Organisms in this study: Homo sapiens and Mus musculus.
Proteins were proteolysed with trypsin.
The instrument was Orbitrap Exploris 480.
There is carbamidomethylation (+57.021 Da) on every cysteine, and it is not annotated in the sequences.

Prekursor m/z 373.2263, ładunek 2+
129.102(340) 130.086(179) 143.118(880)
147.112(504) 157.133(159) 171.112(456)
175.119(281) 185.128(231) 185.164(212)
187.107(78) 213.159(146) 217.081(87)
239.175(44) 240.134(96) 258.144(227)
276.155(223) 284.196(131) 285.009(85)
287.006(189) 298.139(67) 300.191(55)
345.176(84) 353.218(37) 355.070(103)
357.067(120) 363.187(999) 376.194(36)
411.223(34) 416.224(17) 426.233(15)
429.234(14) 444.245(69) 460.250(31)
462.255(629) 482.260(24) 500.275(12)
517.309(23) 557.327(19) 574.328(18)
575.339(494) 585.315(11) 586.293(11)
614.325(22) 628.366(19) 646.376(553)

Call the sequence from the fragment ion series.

The neutral mass calculated from the precursor m/z 373.2263 and charge 2+ is 744.438 Da.

Here is the y series, read from the C-terminus and starting from water plus a proton (19.018):
y1 147.112: +128.094 = K
y2 276.155: +129.043 = E
y3 363.187: +87.032 = S
y4 462.255: +99.068 = V
y5 575.339: +113.084 = L/I
y6 646.376: +71.037 = A
The last y ion falls 99.07 short of MH+, which corresponds to V

From the N-terminus, the b series, with one proton (1.007) as its origin:
b2 171.112: +170.105 = a gap (could be A + V, or G + L/I, in either order)
b3 284.196: +113.084 = L/I

VAIVSEK is the matched peptide, and its calculated mass is 744.438 Da. Note that the steps do not separate L from I.

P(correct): 99%
Annotation:
ion	m/z
y1-18	129.10
y1-17	130.09
a2	143.12
y1	147.11
internal-AI-28	157.13
b2	171.11
internal-AI	185.13
internal-IV-28	185.16
internal-VS	187.11
internal-IV	213.16
internal-SE	217.08
y2-18	258.14
y2	276.16
b3	284.20
internal-IVS	300.19
y3-18	345.18
y3	363.19
internal-IVSE	429.23
y4-18	444.25
y4	462.26
y5-18	557.33
y5	575.34
y6-18	628.37
y6	646.38